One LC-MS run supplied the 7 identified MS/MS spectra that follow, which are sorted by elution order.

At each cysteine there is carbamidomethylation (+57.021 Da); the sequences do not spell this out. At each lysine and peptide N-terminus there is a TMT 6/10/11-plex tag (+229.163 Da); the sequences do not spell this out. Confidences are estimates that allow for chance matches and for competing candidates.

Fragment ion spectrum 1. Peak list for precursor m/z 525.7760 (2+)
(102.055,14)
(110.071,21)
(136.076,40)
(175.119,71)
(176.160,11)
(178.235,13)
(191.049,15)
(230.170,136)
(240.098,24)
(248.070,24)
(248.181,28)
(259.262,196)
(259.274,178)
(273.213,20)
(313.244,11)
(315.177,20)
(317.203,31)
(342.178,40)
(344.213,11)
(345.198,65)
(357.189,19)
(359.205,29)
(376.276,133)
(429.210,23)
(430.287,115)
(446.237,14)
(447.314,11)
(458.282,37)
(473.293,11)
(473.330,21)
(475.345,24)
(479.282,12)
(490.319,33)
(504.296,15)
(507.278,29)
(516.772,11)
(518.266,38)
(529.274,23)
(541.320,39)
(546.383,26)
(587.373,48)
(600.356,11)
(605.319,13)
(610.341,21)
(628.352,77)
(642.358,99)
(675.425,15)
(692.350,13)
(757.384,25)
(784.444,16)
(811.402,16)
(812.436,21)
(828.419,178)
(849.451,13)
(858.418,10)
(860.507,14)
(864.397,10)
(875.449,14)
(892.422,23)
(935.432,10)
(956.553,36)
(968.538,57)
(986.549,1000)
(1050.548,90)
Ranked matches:
1. DIM(ox)SPSR (0.90)
Peak identities: y1 175.12, y3 359.21, y4 446.24, b1 345.20, b2 458.28, b3 605.32, b4 692.35, y3-NH3 342.18, y4-NH3 429.21, y5-CH4SO 529.27, y6-CH4SO 642.36, b3-CH4SO 541.32, b4-CH4SO 628.35, b6-CH4SO 812.44, b6-H2O 858.42, a1 317.20, a2 430.29, precursor-H2O^2 516.77, precursor 1050.55, whole tag 230.17

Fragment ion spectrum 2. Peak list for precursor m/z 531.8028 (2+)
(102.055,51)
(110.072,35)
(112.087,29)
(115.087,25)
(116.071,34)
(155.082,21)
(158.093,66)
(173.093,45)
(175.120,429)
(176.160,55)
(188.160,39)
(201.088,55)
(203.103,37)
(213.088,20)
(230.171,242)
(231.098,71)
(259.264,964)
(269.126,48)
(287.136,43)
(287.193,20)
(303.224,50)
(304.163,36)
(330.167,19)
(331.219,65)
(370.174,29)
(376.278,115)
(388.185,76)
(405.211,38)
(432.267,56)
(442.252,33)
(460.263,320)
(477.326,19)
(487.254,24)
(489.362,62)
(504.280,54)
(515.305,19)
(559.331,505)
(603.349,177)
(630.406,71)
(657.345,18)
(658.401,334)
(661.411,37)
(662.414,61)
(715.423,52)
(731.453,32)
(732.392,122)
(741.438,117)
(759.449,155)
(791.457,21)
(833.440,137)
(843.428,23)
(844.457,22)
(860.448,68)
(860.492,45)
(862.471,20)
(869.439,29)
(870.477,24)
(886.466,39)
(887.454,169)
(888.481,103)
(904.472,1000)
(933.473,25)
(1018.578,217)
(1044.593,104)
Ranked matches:
1. TEVVTER (0.99)
Peak identities: y1 175.12, y2 304.16, y3 405.21, y4 504.28, y5 603.35, y6 732.39, b1 331.22, b2 460.26, b3 559.33, b4 658.40, b5 759.45, y1-NH3 158.09, y2-NH3 287.14, y3-NH3 388.19, y4-NH3 487.25, b2-H2O 442.25, b5-H2O 741.44, b6-H2O 870.48, a1 303.22, a2 432.27, a4 630.41, a5 731.45, int. VTE 330.17, immonium E 102.06, immonium R-NH3 112.09, whole tag 230.17

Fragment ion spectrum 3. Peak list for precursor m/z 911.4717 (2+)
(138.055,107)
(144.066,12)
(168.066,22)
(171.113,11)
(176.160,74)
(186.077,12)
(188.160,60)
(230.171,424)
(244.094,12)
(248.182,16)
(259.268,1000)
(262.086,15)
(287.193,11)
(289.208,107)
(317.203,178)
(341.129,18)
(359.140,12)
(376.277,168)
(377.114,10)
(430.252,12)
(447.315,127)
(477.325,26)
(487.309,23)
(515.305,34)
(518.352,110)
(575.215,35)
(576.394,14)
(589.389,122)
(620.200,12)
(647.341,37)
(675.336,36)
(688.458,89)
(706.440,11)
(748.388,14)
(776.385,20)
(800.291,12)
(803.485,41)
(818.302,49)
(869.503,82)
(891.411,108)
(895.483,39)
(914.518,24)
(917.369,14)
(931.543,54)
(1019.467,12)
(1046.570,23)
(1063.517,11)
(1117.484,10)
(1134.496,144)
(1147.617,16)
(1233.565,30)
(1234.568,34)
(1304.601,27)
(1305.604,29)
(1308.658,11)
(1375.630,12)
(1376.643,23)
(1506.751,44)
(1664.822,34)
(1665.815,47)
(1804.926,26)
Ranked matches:
1. SPTCTDQDVAAAK (0.99)
Peak identities: y1 376.28, y2 447.32, y3 518.35, y4 589.39, y5 688.46, y6 803.49, y7 931.54, y8 1046.57, y9 1147.62, b1 317.20, b3 515.31, b4 675.34, b5 776.39, b6 891.41, b7 1019.47, b8 1134.50, b9 1233.57, b10 1304.60, b11 1375.63, y7-NH3 914.52, a1 289.21, a3 487.31, a4 647.34, a5 748.39, int. PTC-H2O 341.13, int. PTC 359.14, int. CTD 377.11, int. PTCTD 575.22, whole tag 230.17, b9+i 1234.57, b10+i 1305.60

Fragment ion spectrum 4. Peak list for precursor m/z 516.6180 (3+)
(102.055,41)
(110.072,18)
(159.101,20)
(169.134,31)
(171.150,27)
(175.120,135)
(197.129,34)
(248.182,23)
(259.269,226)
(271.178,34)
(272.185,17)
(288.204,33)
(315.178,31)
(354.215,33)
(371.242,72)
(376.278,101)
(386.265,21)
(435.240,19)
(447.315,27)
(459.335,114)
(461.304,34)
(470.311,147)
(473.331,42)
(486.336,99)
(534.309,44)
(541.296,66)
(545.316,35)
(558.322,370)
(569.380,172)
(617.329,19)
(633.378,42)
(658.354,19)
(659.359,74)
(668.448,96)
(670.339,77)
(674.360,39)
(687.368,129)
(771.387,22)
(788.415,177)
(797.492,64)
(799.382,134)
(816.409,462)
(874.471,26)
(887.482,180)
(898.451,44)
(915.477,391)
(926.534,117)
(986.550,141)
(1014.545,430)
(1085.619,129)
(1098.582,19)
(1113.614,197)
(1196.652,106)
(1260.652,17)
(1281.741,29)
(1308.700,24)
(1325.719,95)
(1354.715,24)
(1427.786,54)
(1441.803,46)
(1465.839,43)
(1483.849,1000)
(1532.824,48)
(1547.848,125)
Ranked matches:
1. RGDEEVVVM(ox)IR (0.99)
Peak identities: y1 175.12, y2 288.20, y3 435.24, y4 534.31, y5 633.38, b3 558.32, b4 687.37, b5 816.41, b6 915.48, b7 1014.55, b8 1113.61, b9 1260.65, y2-NH3 271.18, y3-CH4SO 371.24, y4-CH4SO 470.31, y5-CH4SO 569.38, y6-CH4SO 668.45, y7-CH4SO 797.49, y8-CH4SO 926.53, y10-CH4SO 1098.58, b3-NH3 541.30, b4-NH3 670.34, b5-NH3 799.38, b6-NH3 898.45, b9-CH4SO 1196.65, a5 788.42, a6 887.48, a7 986.55, a8 1085.62, precursor 1547.85, immonium E 102.06

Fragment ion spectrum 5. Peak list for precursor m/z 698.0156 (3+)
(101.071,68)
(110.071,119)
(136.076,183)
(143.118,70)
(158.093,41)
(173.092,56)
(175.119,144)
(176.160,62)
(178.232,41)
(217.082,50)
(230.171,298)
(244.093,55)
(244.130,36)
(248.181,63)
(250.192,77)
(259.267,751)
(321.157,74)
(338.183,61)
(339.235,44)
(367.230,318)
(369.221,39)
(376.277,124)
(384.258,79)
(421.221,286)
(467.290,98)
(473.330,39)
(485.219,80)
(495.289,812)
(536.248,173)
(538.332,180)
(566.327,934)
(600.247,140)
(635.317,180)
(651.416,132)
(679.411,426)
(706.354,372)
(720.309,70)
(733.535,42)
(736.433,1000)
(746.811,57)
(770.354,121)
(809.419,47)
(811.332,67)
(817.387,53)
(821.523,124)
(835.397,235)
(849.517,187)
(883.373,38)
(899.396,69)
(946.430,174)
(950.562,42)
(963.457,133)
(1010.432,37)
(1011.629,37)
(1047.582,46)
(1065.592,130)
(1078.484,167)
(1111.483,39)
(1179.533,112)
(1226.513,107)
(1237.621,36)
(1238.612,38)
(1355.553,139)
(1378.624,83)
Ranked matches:
1. HQALGLTDQEAVDM(ox)YR (0.99)
Peak identities: y1 175.12, y2 338.18, y3 485.22, y4 600.25, y6 770.35, y7 899.40, b1 367.23, b2 495.29, b3 566.33, b4 679.41, b5 736.43, b6 849.52, b7 950.56, b8 1065.59, y1-NH3 158.09, y2-NH3 321.16, y3-CH4SO 421.22, y4-CH4SO 536.25, y5-CH4SO 635.32, y6-CH4SO 706.35, y7-CH4SO 835.40, y8-CH4SO 963.46, y8-NH3 1010.43, y9-CH4SO 1078.48, y10-CH4SO 1179.53, y10-NH3 1226.51, b8-H2O 1047.58, a1 339.24, a2 467.29, a3 538.33, a4 651.42, a6 821.52, int. TD 217.08, int. DQ 244.09, immonium Q 101.07, immonium H 110.07, immonium Y 136.08, whole tag 230.17

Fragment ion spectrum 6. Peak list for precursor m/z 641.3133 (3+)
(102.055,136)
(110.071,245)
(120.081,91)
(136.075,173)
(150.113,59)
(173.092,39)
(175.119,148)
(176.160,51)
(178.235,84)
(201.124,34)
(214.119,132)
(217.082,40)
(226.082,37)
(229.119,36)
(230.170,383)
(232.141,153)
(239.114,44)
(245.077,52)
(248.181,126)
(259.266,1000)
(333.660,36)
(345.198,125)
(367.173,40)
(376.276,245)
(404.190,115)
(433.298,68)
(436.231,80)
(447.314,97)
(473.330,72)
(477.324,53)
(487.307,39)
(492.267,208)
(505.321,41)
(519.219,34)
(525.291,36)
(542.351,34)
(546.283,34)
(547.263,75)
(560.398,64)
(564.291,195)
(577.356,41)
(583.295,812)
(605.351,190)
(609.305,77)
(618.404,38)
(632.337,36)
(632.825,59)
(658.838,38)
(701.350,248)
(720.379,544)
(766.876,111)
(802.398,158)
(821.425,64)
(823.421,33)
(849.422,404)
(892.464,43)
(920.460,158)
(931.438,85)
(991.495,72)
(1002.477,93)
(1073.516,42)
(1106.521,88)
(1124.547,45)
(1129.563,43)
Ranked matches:
1. DFIDEAAETHQFNR (0.99)
Peak identities: y1 175.12, y3 436.23, y4 564.29, y5 701.35, y6 802.40, y7 931.44, y8 1002.48, y9 1073.52, b1 345.20, b2 492.27, b3 605.35, b4 720.38, b5 849.42, b6 920.46, b7 991.50, y4-H2O 546.28, y4-NH3 547.26, a3 577.36, a5 821.43, a6 892.46, int. THQ 367.17, immonium E 102.06, immonium H 110.07, immonium F 120.08, whole tag 230.17

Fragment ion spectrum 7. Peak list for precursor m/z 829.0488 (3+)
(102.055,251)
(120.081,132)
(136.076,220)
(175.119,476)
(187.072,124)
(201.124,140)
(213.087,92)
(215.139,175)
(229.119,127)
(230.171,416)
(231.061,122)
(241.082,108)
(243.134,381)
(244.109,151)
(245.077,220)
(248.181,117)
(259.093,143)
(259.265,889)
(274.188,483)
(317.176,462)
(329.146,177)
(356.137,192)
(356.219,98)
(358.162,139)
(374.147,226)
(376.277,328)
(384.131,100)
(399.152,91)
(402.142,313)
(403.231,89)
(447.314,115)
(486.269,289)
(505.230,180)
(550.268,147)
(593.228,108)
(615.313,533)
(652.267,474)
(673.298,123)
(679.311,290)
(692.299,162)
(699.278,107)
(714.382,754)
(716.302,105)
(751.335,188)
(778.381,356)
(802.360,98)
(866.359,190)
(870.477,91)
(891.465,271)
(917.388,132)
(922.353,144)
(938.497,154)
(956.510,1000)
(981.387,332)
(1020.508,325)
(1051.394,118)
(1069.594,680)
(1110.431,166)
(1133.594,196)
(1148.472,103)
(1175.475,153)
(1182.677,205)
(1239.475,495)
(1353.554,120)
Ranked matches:
1. CDM(ox)VDDEELLELVEM(ox)EVR (0.99)
Peak identities: y1 175.12, y2 274.19, y3 403.23, y4 550.27, y5 679.31, y6 778.38, y7 891.47, y8 1020.51, y9 1133.59, b2 505.23, b3 652.27, b4 751.34, b5 866.36, b6 981.39, b7 1110.43, b8 1239.48, y4-CH4SO 486.27, y5-CH4SO 615.31, y6-CH4SO 714.38, y8-CH4SO 956.51, y9-CH4SO 1069.59, y10-CH4SO 1182.68, b5-CH4SO 802.36, b6-CH4SO 917.39, b8-CH4SO 1175.48, int. ELL 356.22, immonium E 102.06, whole tag 230.17

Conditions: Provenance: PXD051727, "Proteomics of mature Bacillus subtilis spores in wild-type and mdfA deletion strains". The sample analysed here came from Bacillus subtilis PY79. Experimental condition: strain: PY79; material: mature spores; extract: high pH reversed-phase peptide fraction; fraction: 1. Digestion: trypsin. Spectra were acquired on Orbitrap Fusion.